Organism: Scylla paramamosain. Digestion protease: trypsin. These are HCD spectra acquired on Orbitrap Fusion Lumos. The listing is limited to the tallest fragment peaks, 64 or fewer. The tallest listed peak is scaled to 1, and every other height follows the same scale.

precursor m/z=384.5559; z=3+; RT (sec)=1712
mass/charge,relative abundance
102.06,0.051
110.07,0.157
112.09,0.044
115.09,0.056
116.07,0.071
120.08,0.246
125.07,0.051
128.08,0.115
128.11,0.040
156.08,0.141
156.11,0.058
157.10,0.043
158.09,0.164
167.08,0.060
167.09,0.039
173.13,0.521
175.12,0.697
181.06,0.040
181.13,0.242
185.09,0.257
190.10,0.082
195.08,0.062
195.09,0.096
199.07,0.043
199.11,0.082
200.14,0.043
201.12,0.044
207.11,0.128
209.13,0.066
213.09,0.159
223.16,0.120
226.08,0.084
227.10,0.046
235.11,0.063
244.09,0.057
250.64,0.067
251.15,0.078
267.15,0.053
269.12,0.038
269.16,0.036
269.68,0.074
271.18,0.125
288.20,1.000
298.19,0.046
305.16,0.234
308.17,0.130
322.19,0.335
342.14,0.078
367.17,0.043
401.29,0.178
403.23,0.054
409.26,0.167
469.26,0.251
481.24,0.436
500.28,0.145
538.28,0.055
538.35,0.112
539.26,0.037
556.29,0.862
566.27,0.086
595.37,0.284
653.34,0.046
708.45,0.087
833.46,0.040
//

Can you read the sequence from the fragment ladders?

The uncharged mass of the precursor at m/z 384.5559 (3+) is 1150.646 Da.

y ions: C-terminus first, starting mass water plus a proton (19.018):
y1 175.12: +156.10 = R
y2 288.20: +113.08 = L/I
y3 401.29: +113.09 = L/I
y4 538.35: +137.06 = H
y5 595.37: +57.02 = G
y6 708.45: +113.08 = L/I
Remaining mass between the last y ion and MH+: 443.20 = an unresolved gap

The steps fix (443.20 Da)LGHLLR, where a mass stands for residues that they leave open. Any L could be I.

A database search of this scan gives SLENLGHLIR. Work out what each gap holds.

Gap 443.20 -> SLEN (443.202)
Its calculated mass is 1150.646 Da, and the precursor gives 1150.646.

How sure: confident, 99%
Peak identities: 102.06 imm(E); 110.07 imm(H); 112.09 imm(R-17); 158.09 y1-17; 173.13 a2; 175.12 y1; 201.12 b2; 269.68 y4(2+); 271.18 y2-17; 288.20 y2; 298.19 y5(2+); 308.17 int. LGH; 401.29 y3; 538.35 y4; 595.37 y5; 708.45 y6